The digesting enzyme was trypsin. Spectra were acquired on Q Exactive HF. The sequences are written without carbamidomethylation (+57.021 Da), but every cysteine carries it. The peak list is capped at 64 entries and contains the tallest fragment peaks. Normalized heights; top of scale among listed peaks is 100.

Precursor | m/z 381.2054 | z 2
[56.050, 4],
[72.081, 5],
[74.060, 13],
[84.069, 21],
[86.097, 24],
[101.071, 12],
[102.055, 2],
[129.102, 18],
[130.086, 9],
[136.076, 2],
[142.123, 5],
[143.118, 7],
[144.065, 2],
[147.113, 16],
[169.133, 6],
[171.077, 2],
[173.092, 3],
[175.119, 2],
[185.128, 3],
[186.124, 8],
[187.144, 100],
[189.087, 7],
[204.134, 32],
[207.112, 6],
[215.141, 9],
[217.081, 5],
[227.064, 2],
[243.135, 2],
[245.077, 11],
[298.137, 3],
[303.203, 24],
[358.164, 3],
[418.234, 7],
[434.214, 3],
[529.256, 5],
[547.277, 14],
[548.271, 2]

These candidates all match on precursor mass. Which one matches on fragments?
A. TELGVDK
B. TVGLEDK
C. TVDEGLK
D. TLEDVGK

It's D: TLEDVGK. A count of matched b and y ions gives 2 for A, 1 for B, 1 for C and 6 for D.

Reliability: secure, 99%
Peak annotations:
m/z 72.08: imm. V
m/z 74.06: a1
m/z 86.10: imm. L/I
m/z 102.06: imm. E
m/z 129.10: y1-H2O
m/z 130.09: y1-NH3
m/z 147.11: y1
m/z 186.12: y2-H2O
m/z 187.14: a2
m/z 204.13: y2
m/z 215.14: b2
m/z 217.08: internal ED-CO
m/z 243.14: internal LE
m/z 245.08: internal ED
m/z 303.20: y3
m/z 358.16: internal LED
m/z 418.23: y4
m/z 529.26: y5-H2O
m/z 547.28: y5